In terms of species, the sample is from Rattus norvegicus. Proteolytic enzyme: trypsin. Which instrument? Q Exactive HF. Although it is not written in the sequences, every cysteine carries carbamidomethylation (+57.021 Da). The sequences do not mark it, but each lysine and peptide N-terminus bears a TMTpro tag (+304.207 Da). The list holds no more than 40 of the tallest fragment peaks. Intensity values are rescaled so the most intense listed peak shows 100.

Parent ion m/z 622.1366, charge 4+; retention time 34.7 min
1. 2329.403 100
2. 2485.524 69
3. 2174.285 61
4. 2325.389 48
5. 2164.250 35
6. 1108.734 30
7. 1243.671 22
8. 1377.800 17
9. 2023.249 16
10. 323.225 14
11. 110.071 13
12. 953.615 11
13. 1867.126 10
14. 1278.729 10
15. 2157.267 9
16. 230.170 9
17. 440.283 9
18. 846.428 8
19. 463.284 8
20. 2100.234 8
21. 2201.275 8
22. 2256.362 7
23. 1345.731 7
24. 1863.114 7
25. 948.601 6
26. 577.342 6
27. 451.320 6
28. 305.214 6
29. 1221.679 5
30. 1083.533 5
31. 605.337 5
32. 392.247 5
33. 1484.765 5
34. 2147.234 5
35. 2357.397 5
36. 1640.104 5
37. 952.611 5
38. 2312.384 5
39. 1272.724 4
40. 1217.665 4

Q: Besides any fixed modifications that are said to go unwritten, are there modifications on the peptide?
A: Modified: yes (deamidation on N7).

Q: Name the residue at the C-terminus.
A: K, that is, lysine.

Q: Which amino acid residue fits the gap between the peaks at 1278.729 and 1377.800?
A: The spacing of 99.071 matches valine (V), whose residue mass is 99.068.

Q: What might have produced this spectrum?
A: SAPGGGN[+0.9840]KVPQKK
ID confidence: 95%

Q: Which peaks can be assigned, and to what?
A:
305.214: whole tag
392.247: b1
451.320: y1
463.284: b2
846.428: b7
1108.734: y4
1278.729: b8
1377.800: b9
1640.104: y6
2023.249: y11
2485.524: parent

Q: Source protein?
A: Nucleophosmin (Npm1, P13084), residues 143 to 155.

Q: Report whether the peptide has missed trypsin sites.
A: Missed sites: 2, after K8 and K12.

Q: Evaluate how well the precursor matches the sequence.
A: Since the calculated m/z is 622.1365, the error works out to +0.1 ppm.

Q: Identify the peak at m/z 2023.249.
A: m/z 2023.249, ion y11, the last 11 residues (PGGGNKVPQKK), charge 1+.